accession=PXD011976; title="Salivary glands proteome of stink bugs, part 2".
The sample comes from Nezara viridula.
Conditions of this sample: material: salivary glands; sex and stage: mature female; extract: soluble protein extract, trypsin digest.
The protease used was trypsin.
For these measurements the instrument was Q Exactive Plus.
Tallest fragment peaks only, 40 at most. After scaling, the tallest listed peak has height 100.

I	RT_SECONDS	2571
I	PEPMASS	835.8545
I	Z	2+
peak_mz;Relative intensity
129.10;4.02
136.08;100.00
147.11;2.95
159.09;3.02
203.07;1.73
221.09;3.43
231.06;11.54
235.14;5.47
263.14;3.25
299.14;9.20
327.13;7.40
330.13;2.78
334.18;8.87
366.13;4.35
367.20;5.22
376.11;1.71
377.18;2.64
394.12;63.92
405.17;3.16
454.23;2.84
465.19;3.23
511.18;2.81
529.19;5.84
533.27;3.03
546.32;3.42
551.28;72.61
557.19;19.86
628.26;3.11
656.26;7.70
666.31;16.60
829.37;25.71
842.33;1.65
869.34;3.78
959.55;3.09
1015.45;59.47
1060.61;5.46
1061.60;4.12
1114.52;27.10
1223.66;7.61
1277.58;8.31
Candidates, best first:
1. DDYYVWYDPSGYK, 99%
Modified residues: none
Error: +0.5 ppm
Protein match: alpha-glucosidase (NEZAVI_LOCUS11507, A0A9P0MRX4)
Residues: 149-161
Species: Nezara viridula
Residues whose order the peaks leave open: G11-Y12
Annotation: 136.08 is immonium Y, 551.28 is y5, 394.12 is b3, 1015.45 is y8, 1114.52 is y9, 829.37 is y7, 557.19 is b4, 666.31 is y6, 231.06 is b2, 299.14 is int YY-CO, 1277.58 is y10, 656.26 is b5, 327.13 is int YY, 529.19 is a4, 235.14 is int YV-CO, 367.20 is y3, 366.13 is a3, 129.10 is y1-H2O, 263.14 is int YV, 405.17 is int PSGY, 628.26 is a5, 533.27 is y5-H2O, 159.09 is immonium W, 147.11 is y1, 454.23 is y4, 203.07 is a2, 376.11 is b3-H2O, 842.33 is b6
Likely co-fragmented peptide: YGLIYTSNIVAGASIK/2 at m/z 835.46, with 221.09 is b2, 334.18 is b3, 546.32 is y6, 959.55 is y10, 1223.66 is y12